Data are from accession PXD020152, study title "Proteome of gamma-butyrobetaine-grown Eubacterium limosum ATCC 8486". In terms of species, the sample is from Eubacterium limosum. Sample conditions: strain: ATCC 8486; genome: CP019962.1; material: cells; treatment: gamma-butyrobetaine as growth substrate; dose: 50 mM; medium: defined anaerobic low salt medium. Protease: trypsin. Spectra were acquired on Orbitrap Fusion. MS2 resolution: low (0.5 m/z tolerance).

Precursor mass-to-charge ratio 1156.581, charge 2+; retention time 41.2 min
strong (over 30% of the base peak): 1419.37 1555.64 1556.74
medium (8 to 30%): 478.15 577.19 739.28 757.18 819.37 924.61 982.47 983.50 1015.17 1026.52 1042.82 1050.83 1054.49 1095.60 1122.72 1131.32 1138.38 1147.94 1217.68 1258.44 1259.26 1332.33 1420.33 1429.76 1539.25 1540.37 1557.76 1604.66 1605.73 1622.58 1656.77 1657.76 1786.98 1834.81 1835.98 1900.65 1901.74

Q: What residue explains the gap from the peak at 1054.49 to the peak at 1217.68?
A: The gap amounts to 163.19; the matching residue is tyrosine (Y) at residue mass 163.06.

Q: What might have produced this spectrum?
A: VIAQDETPSLYLYELVMDGR
Posterior probability: 99%

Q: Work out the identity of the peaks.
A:
y4	478.15
y5	577.19
y7	819.37
y8	982.47
y9	1095.60
y10	1258.44
y13	1555.64
y14	1656.77
y16	1900.65
y17^2	1015.17
y18^2	1050.83
b7	757.18
b10	1054.49
b11	1217.68
b14	1622.58
b16	1834.81
b7-H2O	739.28
b14-H2O	1604.66
a10	1026.52
y8 iso1	983.50
y10 iso1	1259.26
y13 iso1	1556.74
y14 iso1	1657.76
b16 iso1	1835.98
y16 iso1	1901.74